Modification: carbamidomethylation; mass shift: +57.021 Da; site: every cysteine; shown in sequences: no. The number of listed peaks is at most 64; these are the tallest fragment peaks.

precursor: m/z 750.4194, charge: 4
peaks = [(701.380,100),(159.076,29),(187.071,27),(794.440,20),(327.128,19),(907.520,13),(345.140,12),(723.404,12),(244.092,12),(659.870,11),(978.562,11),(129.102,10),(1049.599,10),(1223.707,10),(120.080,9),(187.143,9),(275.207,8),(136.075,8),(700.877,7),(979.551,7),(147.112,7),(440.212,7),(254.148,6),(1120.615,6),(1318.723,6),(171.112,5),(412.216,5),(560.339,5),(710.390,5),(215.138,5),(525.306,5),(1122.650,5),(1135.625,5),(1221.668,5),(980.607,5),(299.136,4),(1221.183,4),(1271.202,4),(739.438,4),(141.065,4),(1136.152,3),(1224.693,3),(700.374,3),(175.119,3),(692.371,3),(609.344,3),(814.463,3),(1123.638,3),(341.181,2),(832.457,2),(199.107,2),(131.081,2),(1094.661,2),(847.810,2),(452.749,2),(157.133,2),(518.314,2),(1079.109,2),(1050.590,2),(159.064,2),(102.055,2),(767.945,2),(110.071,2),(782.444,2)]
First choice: DAGTITGLNVLRIINEPTAAAIAYGLDKK
How sure: 0.99
Mods: none | Molecular formula: C133H224N36O42 | Explained intensity: 58% | Bond coverage: 16 of 28 | Protein's organism: Homo sapiens | Observed mass: 2997.648 Da | Residues the ladder does not order: D1-A2, T6-L8, N9-E16, G25-D27
Ion assignments:
  102.055 immonium E
  129.102 y1-H2O
  136.075 immonium Y
  147.112 y1
  159.076 a2
  171.112 int GL
  187.071 b2
  187.143 int TI-CO
  199.107 int PT
  215.138 int TI
  244.092 b3
  275.207 y2
  327.128 b4-H2O
  341.181 int PTAA
  345.140 b4
  412.216 int PTAAA
  440.212 b5-H2O
  525.306 y10²⁺
  560.339 y5
  659.870 y13²⁺
  723.404 y6
  767.945 b15-NH3²⁺
  794.440 y7
  832.457 b16-NH3²⁺
  847.810 y24³⁺
  907.520 y8
  978.562 y9
  1049.599 y10
  1120.615 y11
  1135.625 y21²⁺
  1221.668 y12
  1271.202 y24²⁺
  1318.723 y13

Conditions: Sampled organism(s): Homo sapiens. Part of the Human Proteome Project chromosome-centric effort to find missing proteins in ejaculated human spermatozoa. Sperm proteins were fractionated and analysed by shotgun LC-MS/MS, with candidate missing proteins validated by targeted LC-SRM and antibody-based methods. Conditions of this sample: material: ejaculated spermatozoa. Enzyme: trypsin. The method of fragmentation was HCD.